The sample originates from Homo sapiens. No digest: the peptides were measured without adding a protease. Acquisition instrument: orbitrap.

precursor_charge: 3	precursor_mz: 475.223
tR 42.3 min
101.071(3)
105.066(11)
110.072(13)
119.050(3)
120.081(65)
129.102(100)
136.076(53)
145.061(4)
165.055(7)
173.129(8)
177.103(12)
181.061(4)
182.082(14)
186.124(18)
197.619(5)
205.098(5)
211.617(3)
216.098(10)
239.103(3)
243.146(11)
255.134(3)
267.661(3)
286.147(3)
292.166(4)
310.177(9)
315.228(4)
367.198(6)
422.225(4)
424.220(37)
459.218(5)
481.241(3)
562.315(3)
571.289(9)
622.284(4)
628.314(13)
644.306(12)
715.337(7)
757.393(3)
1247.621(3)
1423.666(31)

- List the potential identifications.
  1. SQKDYSSGFGGKY (confidence 99%)

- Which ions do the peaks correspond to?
  y1 +Y = 182.082; y2 +K = 310.177; y3 +G = 367.198; y4 +G = 424.220; y5 +F = 571.289; y5(2+) = 286.147; y6 +G = 628.314; y7 +S = 715.337; b2 +SQ = 216.098; b4 +KD = 459.218; b5 +Y = 622.284; y2-18 = 292.166; SG internal = 145.061; GF-28 internal = 177.103; GK internal = 186.124; GF internal = 205.098; GGK internal = 243.146; imm(Q) = 101.071; imm(F) = 120.081; imm(Y) = 136.076

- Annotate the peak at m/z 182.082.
  m/z 182.082 corresponds to y1, i.e. the last residue (Y), charge 1+.

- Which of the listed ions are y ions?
  y1, y2, y3, y4, y5, y6 and y7.

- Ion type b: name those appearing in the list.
  b2, b4 and b5.

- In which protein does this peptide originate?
  Src substrate cortactin (CTTN, Q14247), residues 150 to 162.